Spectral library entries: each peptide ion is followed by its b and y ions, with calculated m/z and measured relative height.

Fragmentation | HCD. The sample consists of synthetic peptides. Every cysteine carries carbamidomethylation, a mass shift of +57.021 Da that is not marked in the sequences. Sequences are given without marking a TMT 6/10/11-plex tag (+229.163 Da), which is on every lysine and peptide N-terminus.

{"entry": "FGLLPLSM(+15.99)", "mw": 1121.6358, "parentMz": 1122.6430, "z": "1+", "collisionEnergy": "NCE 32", "mz": [253.085,377.239,434.260,463.222,547.344,576.306,660.428,757.481,870.565,957.597], "i": [5,7,12,11,70,2,100,4,15,10], "ion": ["y2","b1","b2","y4","b3","y5","b4","b5","b6","b7"]}

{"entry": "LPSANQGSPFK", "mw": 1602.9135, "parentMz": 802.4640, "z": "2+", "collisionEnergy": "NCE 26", "mz": [343.254,376.276,527.339,598.376,620.397,631.341,707.429,712.419,764.450,840.478,892.509,897.499,984.531,1006.552,1077.589,1228.652,1261.674], "i": [100,12,3,6,31,47,6,6,16,6,3,3,12,6,3,3,72], "ion": ["b1","y1","b3","b4","y3","y10++","y4","b5","y5","b6","y6","b7","b8","y7","y8","b10","y10"]}

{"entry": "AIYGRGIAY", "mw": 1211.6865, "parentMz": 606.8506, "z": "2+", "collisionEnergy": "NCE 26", "mz": [182.081,253.118,301.207,395.742,414.291,424.253,480.795,516.314,577.355,634.376,636.346,799.410,912.494,1031.620], "i": [28,40,42,59,32,10,30,100,16,8,18,35,45,4], "ion": ["y1","y2","b1","b5++","b2","b6++","b7++","b8++","b3","b4","y6","y7","y8","b8"]}